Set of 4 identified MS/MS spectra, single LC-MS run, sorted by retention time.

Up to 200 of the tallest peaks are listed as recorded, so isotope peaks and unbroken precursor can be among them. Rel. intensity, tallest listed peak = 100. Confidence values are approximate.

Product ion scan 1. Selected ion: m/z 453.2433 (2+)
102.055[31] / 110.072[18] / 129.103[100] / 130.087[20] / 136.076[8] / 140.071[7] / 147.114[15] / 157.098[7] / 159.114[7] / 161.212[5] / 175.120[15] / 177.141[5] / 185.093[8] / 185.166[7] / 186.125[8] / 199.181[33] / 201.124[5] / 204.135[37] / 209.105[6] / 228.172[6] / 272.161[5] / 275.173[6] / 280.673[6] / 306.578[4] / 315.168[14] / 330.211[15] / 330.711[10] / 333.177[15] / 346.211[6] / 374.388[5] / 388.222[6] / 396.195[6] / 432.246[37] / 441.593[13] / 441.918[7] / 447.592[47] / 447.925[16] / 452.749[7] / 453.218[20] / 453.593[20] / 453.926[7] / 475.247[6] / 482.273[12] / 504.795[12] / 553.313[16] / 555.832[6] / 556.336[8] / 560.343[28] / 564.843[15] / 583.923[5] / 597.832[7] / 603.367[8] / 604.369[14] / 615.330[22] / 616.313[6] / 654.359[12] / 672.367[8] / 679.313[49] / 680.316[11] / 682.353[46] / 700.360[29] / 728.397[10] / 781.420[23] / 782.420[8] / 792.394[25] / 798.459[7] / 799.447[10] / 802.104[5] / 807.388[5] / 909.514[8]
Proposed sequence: ILGM(ox)EAAGK
P(correct): 0.99
PTMs: oxidation on M4
Intensity explained: 34%
Cleavages seen: 7 of 8
Stretches of unproven order: G3-M4
Assigned peaks: {"102.055": "Imm-E", "129.103": "y1-H2O", "130.087": "y1-NH3", "147.114": "y1", "186.125": "y2-H2O", "199.181": "a2", "204.135": "y2", "275.173": "y3", "346.211": "y4", "475.247": "y5", "679.313": "y7", "680.316": "y7 isotope", "728.397": "y8-CH4SO", "792.394": "y8"}

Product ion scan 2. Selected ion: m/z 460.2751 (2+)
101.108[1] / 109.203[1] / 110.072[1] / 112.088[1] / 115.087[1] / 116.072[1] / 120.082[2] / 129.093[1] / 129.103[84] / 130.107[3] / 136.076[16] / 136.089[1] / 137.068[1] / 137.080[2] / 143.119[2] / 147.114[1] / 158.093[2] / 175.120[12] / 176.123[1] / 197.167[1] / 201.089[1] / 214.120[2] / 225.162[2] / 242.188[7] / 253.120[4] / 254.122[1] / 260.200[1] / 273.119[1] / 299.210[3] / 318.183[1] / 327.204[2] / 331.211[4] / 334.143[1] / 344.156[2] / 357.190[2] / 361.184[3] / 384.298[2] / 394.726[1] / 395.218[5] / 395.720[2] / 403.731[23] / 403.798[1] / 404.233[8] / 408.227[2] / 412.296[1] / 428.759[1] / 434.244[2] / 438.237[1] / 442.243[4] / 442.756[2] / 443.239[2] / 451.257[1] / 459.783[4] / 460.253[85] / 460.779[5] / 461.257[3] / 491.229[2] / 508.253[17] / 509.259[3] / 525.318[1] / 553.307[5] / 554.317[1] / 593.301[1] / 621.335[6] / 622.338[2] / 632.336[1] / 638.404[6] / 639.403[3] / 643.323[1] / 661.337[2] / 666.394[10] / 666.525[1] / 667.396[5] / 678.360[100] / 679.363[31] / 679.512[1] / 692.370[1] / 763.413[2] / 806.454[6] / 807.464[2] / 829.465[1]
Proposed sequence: LKGIFADR
P(correct): 0.99
PTMs: none
Intensity explained: 47%
Cleavages seen: 6 of 7
Stretches of unproven order: A6-D7
Assigned peaks: {"101.108": "Imm-K", "112.088": "Imm-R-NH3", "120.082": "Imm-F", "158.093": "y1-NH3", "175.120": "y1", "176.123": "y1 isotope", "225.162": "b2-NH3", "242.188": "b2", "273.119": "y2-NH3", "299.210": "b3", "318.183": "internal GIF", "334.143": "internal FAD", "344.156": "y3-NH3", "361.184": "y3", "384.298": "a4", "394.726": "y7-H2O^2", "395.218": "y7-NH3^2", "395.720": "y7-NH3^2 isotope", "403.731": "y7^2", "404.233": "y7^2 isotope", "412.296": "b4", "491.229": "y4-NH3", "508.253": "y4", "509.259": "y4 isotope", "621.335": "y5", "622.338": "y5 isotope", "661.337": "y6-NH3", "678.360": "y6", "679.363": "y6 isotope", "806.454": "y7", "807.464": "y7 isotope"}

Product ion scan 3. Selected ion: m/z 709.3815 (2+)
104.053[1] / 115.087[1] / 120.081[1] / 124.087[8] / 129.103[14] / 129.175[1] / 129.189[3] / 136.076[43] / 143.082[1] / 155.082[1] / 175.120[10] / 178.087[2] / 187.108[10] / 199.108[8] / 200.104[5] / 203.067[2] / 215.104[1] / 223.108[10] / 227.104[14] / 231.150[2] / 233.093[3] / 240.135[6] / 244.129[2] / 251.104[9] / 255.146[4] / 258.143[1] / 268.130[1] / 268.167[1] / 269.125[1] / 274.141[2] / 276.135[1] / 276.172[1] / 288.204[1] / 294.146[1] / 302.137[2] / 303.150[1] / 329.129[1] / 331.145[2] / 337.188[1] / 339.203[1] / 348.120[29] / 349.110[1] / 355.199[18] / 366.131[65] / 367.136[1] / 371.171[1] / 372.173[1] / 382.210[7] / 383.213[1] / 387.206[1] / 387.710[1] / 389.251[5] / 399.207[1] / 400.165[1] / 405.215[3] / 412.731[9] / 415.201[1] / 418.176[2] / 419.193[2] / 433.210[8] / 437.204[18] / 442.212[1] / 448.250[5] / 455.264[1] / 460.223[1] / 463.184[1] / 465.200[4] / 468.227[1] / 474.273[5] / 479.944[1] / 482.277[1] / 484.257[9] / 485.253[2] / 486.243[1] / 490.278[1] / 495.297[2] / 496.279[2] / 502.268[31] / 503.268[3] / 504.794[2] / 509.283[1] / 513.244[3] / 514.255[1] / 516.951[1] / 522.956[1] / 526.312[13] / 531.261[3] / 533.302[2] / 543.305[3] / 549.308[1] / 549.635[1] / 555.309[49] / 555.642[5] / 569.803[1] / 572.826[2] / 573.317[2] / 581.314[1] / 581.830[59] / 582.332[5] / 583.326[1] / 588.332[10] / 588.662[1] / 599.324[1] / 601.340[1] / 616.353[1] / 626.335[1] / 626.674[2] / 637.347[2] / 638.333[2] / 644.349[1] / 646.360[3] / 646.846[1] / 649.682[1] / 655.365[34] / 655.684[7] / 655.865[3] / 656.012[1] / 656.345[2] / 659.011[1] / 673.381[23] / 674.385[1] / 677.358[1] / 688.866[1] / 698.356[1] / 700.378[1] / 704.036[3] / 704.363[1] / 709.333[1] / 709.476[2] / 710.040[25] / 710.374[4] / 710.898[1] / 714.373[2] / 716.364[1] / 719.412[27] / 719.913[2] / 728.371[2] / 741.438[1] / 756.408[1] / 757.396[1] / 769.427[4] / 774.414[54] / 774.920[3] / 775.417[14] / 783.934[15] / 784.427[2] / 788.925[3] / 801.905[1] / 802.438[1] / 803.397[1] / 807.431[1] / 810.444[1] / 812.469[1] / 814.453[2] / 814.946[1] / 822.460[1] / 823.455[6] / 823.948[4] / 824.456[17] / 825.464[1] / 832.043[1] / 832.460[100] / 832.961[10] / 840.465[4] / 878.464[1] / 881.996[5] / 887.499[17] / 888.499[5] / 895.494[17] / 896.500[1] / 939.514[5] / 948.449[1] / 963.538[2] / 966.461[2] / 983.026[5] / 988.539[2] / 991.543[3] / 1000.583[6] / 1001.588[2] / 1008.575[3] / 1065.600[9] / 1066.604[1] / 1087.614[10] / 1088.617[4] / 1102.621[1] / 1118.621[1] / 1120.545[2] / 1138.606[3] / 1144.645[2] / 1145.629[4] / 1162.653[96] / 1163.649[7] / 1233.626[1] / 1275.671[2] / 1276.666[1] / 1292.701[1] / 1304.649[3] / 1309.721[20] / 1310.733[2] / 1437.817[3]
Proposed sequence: AAGMSIIPTTTGAAR
P(correct): 0.90
PTMs: none
Intensity explained: 12%
Cleavages seen: 8 of 14
Stretches of unproven order: T9-A14
Assigned peaks: {"104.053": "Imm-M", "115.087": "a2", "143.082": "b2", "175.120": "y1", "200.104": "b3", "303.150": "a4", "331.145": "b4", "387.710": "y8^2", "400.165": "b5-H2O", "418.176": "b5", "503.268": "a6", "531.261": "b6", "616.353": "a7", "626.335": "b7-H2O", "644.349": "b7", "677.358": "y7", "700.378": "parent-H2O^2", "756.408": "y8-H2O", "774.414": "y8", "775.417": "y8 isotope", "887.499": "y9", "888.499": "y9 isotope", "1000.583": "y10", "1001.588": "y10 isotope", "1087.614": "y11", "1088.617": "y11 isotope", "1275.671": "y13", "1276.666": "y13 isotope"}

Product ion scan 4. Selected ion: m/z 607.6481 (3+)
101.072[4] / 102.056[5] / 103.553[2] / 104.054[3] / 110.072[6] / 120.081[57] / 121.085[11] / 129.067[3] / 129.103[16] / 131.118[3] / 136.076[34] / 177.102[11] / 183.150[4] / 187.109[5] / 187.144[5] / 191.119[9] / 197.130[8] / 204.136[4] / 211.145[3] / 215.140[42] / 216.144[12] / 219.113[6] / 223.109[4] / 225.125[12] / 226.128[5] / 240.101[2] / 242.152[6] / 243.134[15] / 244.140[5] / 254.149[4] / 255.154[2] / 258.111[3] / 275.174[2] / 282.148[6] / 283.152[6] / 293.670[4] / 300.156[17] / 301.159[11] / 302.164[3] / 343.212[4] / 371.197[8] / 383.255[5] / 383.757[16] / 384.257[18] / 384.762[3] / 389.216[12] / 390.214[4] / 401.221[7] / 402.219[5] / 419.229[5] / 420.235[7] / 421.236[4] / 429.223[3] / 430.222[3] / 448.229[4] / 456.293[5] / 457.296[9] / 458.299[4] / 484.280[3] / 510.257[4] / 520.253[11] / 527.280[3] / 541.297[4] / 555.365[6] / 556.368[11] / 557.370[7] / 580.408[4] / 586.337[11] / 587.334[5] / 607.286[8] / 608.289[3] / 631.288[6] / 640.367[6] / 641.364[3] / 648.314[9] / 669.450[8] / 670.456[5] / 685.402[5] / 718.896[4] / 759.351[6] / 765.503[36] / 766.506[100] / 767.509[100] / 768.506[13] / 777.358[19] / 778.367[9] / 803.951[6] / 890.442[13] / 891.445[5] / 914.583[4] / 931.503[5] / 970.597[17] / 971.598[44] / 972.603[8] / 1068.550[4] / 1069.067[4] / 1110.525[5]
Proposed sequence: LQELGVAGYLEQMGGAKG
P(correct): 0.99
PTMs: none
Intensity explained: 22%
Cleavages seen: 13 of 17
Stretches of unproven order: L1-Q2, G8-Y9, K17-G18
Assigned peaks: {"101.072": "Imm-Q", "102.056": "Imm-E", "104.054": "Imm-M", "136.076": "Imm-Y", "187.109": "y2-NH3", "204.136": "y2", "225.125": "b2-NH3", "226.128": "b2-NH3 isotope", "242.152": "b2", "275.174": "y3", "282.148": "internal ELG-H2O", "300.156": "internal ELG", "371.197": "b3", "389.216": "y5", "484.280": "b4", "520.253": "y6", "541.297": "b5", "631.288": "y7-NH3", "640.367": "b6", "648.314": "y7", "759.351": "y8-H2O", "777.358": "y8", "778.367": "y8 isotope", "890.442": "y9", "891.445": "y9 isotope", "931.503": "b9", "1110.525": "y11"}
Likely interfering peptide: AFVTDLIHPEAVFMLHGFGHKVPVQSR, 5+, precursor 607.33. Ions: b2 219.113, y3 390.214, b4 419.229, y5 586.337, y6 685.402

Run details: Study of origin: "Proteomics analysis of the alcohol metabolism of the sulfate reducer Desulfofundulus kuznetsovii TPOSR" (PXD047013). organism=Desulfofundulus sp. TPOSR. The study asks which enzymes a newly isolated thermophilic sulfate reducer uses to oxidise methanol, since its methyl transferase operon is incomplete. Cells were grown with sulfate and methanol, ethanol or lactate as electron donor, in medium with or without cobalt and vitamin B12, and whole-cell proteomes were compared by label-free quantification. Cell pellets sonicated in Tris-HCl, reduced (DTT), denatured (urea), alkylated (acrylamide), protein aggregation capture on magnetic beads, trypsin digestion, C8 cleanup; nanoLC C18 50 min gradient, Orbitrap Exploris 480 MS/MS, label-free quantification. Conditions of this sample: strain: TPOSR (DSM 110707); genome: GCF_011393055.1; material: cells; treatment: lactate (20 mM) as electron donor; time: mid-exponential phase. Digestion protease: trypsin. Which instrument and fragmentation? Orbitrap Exploris 480 and HCD.